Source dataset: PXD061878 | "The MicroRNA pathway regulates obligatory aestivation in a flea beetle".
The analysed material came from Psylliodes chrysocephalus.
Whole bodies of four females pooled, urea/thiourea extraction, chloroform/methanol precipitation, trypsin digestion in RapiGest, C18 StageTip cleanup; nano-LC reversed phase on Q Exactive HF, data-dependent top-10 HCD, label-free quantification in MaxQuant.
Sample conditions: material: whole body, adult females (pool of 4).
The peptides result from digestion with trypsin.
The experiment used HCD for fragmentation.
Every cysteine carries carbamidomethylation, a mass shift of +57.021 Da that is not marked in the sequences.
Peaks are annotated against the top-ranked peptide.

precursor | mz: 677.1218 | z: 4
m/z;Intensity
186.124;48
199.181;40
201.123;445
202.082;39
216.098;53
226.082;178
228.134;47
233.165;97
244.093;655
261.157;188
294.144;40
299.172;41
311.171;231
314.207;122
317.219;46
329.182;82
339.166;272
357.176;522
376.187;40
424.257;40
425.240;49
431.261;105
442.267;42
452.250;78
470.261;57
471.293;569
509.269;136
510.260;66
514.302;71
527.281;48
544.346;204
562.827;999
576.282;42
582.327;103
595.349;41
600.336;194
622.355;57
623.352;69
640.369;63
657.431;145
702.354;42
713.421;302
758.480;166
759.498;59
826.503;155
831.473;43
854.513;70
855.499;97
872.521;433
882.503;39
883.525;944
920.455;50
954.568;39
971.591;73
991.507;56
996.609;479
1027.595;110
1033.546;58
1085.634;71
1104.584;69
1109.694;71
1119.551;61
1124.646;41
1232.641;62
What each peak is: b2 at 201.123; int. VAQ at 299.172; int. NTI-H2O at 311.171; b3 at 314.207; y3 at 317.219; int. NTI at 329.182; int. IFD at 376.187; y4 at 431.261; int. NTIL at 442.267; y5 at 544.346; y18+++ at 640.369; y6 at 657.431; y7 at 758.480; y8-H2O at 854.513; y8-NH3 at 855.499; y8 at 872.521; y17-H2O++ at 882.503; y9-NH3 at 954.568; y9 at 971.591; y10 at 1085.634
Peptide call: SIIFDNPHPIVAQTSNVNTILNAVK
Estimated confidence: high, 90%
Other candidates: n/a
Formula: C121H197N33O37
Calculated mass: 2704.4548 Da
Precursor mass error: +1.2 ppm
Share of listed intensity explained: 26%
Protein's organism: Psylliodes chrysocephalus
Probably co-isolated: ENILGLIEPINK, 2+, precursor 676.89. Ions: b2 at 244.093; y2 at 261.157; b3 at 357.176; b4 at 470.261; y4 at 471.293; b5 at 527.281; y5 at 600.336; y6 at 713.421; y7 at 826.503; y8 at 883.525; y9 at 996.609; y10 at 1109.694